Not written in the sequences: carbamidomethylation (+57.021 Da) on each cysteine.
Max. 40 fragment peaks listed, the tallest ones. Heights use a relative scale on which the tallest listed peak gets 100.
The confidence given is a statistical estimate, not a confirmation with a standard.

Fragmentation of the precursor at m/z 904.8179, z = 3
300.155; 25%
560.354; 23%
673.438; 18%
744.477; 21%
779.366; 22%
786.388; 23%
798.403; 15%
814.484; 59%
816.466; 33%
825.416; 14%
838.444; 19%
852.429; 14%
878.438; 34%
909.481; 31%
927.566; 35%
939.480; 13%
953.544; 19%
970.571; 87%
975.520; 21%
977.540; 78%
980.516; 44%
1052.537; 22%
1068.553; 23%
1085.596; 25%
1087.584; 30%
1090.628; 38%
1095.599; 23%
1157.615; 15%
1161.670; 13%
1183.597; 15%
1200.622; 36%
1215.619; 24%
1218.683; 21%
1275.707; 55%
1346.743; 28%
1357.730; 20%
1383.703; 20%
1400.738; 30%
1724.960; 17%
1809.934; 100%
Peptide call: VAQANSPAVAALGSEAGGALYGLQVLER (confidence 90%)
Monoisotopic mass: 2711.4242 Da | Mass error: +2.8 ppm | Share of listed intensity explained: 32% | Cleavages seen: 10 of 27 | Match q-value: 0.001 | Observed mass: 2711.432 Da | Order not fixed by the main ion series: V1-V9, L12-E15, G22-R28
Fragment assignments:
- y7, 814.484
- b9, 838.444
- b10, 909.481
- y8, 977.540
- b11, 980.516
- y9, 1090.628
- y10, 1161.670
- y11, 1218.683
- y12, 1275.707
- y13, 1346.743

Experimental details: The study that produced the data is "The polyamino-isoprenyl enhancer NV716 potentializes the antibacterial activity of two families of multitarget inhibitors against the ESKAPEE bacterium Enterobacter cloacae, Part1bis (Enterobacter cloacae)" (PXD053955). The sample derives from Enterobacter cloacae. The digest was prepared with trypsin. The data come from Q Exactive Plus. The peak lists were processed by MaxQuant, which moves fragments of known charge to their 1+ m/z.